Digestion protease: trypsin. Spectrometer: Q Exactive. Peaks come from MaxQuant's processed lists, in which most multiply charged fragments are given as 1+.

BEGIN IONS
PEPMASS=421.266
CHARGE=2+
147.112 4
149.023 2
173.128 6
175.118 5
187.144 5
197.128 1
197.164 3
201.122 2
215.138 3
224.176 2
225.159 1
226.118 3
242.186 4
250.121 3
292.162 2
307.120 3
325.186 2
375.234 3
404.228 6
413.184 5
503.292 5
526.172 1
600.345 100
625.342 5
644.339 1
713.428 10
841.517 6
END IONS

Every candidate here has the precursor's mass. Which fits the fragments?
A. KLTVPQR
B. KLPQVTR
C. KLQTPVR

B

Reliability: confident
Peak labels:
- 175.118: y1
- 375.234: y3
- 503.292: y4
- 600.345: y5
- 713.428: y6
- 242.186: b2
- 292.162: y5-NH3^2
- 224.176: b2-H2O
- 225.159: b2-NH3
- 841.517: p
- 173.128: int VT-CO
- 201.122: int VT
- 226.118: int PQ
- 325.186: int PQV